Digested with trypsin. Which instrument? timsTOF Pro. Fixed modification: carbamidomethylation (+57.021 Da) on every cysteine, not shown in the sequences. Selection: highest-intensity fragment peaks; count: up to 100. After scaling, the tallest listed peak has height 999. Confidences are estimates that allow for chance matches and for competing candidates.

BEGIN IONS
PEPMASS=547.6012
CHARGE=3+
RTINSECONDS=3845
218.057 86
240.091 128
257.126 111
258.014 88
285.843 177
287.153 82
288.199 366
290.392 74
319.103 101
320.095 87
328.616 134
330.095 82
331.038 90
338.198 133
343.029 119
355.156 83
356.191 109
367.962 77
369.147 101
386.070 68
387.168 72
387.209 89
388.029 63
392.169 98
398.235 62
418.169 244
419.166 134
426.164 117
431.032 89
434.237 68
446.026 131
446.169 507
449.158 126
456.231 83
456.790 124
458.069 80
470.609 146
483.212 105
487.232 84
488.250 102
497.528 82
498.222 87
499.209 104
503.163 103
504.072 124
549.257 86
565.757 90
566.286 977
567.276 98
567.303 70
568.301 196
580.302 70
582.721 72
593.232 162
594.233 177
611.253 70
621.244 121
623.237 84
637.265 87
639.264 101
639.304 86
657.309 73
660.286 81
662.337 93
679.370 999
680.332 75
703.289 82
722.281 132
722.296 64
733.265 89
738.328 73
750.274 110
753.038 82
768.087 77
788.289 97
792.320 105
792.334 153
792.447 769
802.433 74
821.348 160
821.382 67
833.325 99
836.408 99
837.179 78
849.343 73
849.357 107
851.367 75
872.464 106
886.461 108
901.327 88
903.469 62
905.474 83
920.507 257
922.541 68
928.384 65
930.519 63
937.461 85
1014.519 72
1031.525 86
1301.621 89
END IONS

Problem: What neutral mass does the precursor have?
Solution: A neutral mass of 1639.782 Da follows from (m/z − 1.00728) × 3.

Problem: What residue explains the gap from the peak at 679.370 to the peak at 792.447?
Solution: The interval measures 113.077 and matches leucine or isoleucine (L/I), residue mass 113.084.

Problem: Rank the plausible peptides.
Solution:
* VEGCFQQLLYDIR - firm, 99%

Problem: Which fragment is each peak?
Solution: 288.20 (y2), 566.29 (y4), 679.37 (y5), 792.45 (y6), 920.51 (y7), 446.17 (b4), 593.23 (b5), 849.36 (b7), 549.26 (y4-NH3), 662.34 (y5-NH3), 703.29 (b6-H2O), 418.17 (a4), 821.35 (a7)